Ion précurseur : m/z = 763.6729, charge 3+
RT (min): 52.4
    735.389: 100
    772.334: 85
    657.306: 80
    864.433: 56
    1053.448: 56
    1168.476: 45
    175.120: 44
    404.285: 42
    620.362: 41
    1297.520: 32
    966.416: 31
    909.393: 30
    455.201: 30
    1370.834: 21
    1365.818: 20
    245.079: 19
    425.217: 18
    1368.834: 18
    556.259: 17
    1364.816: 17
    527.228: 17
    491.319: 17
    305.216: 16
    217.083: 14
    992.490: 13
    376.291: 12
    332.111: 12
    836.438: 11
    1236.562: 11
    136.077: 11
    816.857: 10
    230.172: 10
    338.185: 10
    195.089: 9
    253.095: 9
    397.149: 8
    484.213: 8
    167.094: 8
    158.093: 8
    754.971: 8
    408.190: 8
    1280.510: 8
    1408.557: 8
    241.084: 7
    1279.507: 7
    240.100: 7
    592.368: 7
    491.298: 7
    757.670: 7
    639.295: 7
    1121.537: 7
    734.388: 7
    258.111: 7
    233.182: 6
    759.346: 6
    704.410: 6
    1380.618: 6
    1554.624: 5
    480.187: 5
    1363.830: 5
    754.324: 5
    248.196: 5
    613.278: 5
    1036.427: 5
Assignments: 136.077 imm(Y), 158.093 y1-NH3, 167.094 GH-CO internal, 175.120 y1, 195.089 GH internal, 217.083 SE internal, 240.100 EQ-H2O internal, 245.079 ED internal, 253.095 HD internal, 258.111 EQ internal, 305.216 whole tag, 332.111 SED internal, 338.185 y2, 376.291 a1, 397.149 DSGH internal, 404.285 b1, 408.190 y3-NH3, 425.217 y3, 455.201 y7^2+, 491.319 b2, 527.228 y9^2+, 556.259 y4, 592.368 a3, 620.362 b3, 639.295 y5-H2O, 657.306 y5, 735.389 b4, 754.324 y6-H2O, 757.670 precursor-H2O^3+, 759.346 b11^2+, 772.334 y6, 816.857 b12^2+, 836.438 a5, 864.433 b5, 909.393 y7, 966.416 y8, 992.490 b6, 1036.427 y9-NH3, 1053.448 y9, 1121.537 b7, 1168.476 y10, 1236.562 b8, 1279.507 y11-H2O, 1280.510 y11-H2O iso1, 1297.520 y11, 1380.618 b10, 1408.557 y12-NH3, 1554.624 y13
Possible peptides:
- [TMTpro]-VSEDEQEDSGHDTMSYR [firm]
Elemental formula: C86[13C]7H142N24[15N]2O39S
Monoisotopic mass: 2287.9824 Da
Mass error: +6.3 ppm
Measured neutral mass: 2287.997 Da

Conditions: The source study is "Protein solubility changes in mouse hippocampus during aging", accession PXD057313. Taxon: Mus musculus. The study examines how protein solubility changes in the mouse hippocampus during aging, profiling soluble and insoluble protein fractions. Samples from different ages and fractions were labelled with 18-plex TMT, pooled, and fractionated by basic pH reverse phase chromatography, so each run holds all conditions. Recorded for this sample: run type: fraction series; material: hippocampus; fraction: 8. The protein sample was treated with trypsin for digestion. Note that the data were acquired on Orbitrap Exploris 480 with HCD fragmentation.